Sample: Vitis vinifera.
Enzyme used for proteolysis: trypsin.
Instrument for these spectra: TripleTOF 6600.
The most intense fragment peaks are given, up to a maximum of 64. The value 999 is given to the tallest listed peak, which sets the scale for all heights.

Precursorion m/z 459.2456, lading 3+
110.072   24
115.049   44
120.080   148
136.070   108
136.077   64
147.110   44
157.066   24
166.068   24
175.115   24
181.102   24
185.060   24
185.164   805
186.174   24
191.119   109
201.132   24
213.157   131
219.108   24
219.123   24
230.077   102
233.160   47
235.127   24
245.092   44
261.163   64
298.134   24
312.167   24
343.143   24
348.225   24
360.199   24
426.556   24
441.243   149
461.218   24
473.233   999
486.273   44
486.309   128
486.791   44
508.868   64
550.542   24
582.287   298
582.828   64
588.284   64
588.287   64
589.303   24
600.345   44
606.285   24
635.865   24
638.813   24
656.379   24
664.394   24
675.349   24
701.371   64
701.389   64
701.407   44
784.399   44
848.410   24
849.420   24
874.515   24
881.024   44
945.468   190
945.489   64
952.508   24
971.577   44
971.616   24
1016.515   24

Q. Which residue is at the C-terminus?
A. Arginine, i.e. R.

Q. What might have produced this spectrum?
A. VIFAPM[+15.9949]LEFHR
How sure: firm

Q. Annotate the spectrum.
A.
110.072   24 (imm(H))
115.049   44 (?)
120.080   148 (imm(F))
136.070   108 (?)
136.077   64 (?)
147.110   44 (?)
157.066   24 (?)
166.068   24 (?)
175.115   24 (y1)
181.102   24 (?)
185.060   24 (?)
185.164   805 (a2)
186.174   24 (?)
191.119   109 (internal-FA-CO)
201.132   24 (?)
213.157   131 (b2)
219.108   24 (internal-FA)
219.123   24 (?)
230.077   102 (?)
233.160   47 (internal-IF-CO)
235.127   24 (?)
245.092   44 (internal-PM[+15.9949])
261.163   64 (internal-IF)
298.134   24 (?)
312.167   24 (y2)
343.143   24 (?)
348.225   24 (?)
360.199   24 (?)
426.556   24 (?)
441.243   149 (?)
461.218   24 (?)
473.233   999 (y7^2)
486.273   44 (?)
486.309   128 (?)
486.791   44 (?)
508.868   64 (?)
550.542   24 (?)
582.287   298 (y9^2)
582.828   64 (?)
588.284   64 (?)
588.287   64 (y4)
589.303   24 (?)
600.345   44 (?)
606.285   24 (?)
635.865   24 (?)
638.813   24 (y10^2)
656.379   24 (?)
664.394   24 (?)
675.349   24 (b6)
701.371   64 (y5)
701.389   64 (?)
701.407   44 (?)
784.399   44 (y6-CH4SO)
848.410   24 (y6)
849.420   24 (y6+i)
874.515   24 (?)
881.024   44 (?)
945.468   190 (y7)
945.489   64 (?)
952.508   24 (y8-CH4SO)
971.577   44 (?)
971.616   24 (?)
1016.515   24 (y8)

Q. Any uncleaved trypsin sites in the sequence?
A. No.

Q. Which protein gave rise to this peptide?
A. glucan endo-1,3-beta-D-glucosidase (VIT_13s0019g01180, F6HNY2), residues 182 to 192 (not unique: other genes encoding it, 2).